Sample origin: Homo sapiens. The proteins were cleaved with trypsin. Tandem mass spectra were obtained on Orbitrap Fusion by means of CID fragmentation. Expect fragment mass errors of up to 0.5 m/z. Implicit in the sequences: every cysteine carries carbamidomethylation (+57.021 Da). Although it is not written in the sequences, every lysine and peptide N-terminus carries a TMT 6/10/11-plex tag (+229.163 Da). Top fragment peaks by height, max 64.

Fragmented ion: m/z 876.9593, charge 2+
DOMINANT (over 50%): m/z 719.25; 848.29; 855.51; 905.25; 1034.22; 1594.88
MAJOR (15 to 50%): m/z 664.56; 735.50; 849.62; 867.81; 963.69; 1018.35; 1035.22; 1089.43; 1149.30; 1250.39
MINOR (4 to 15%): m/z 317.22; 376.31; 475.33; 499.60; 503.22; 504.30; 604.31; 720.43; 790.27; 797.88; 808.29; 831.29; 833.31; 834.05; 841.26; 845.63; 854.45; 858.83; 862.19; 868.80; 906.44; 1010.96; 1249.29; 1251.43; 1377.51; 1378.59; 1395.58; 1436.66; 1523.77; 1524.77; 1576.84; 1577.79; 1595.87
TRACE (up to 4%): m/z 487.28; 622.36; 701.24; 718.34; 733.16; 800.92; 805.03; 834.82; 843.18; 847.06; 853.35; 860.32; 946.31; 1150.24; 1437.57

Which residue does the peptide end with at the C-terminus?
Lysine, i.e. K.

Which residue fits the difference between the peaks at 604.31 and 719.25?
It works out to 114.94, which fits aspartate (D) (residue mass 115.03).

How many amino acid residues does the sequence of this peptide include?
The peptide is 11 residues long.

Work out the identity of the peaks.
376.31 is y1 +K | 504.30 is y2 +Q | 735.50 is y4 +AC | 848.29 is y5 +L | 963.69 is y6 +D | 1034.22 is y7 +A | 1149.30 is y8 +D | 1250.39 is y9 +T | 1436.66 is y10 +W | 317.22 is b1 +S | 503.22 is b2 +W | 604.31 is b3 +T | 719.25 is b4 +D | 790.27 is b5 +A | 905.25 is b6 +D | 1018.35 is b7 +L | 1089.43 is b8 +A | 1249.29 is b9 +C | 1377.51 is b10 +Q | 487.28 is y2-NH3 | 718.34 is y4-NH3 | 831.29 is y5-NH3 | 946.31 is y6-NH3 | 701.24 is b4-H2O | 475.33 is a2 | 867.81 is prec-H2O 2+ | 720.43 is b4 isotope | 906.44 is b6 isotope | 1035.22 is y7 isotope | 1150.24 is y8 isotope | 1251.43 is y9 isotope | 1378.59 is b10 isotope | 1437.57 is y10 isotope

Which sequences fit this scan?
SWTDADLACQK
Confidence: very likely, 90%

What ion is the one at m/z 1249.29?
The ion b9 gives the peak at m/z 1249.29; it corresponds to the first 9 residues (SWTDADLAC), charge 1+.

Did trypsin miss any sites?
None present.

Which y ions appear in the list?
y1, y2, y4, y5, y6, y7, y8, y9 and y10.

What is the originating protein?
Regenerating islet-derived protein 3-alpha (REG3A, Q06141), residues 60 to 70.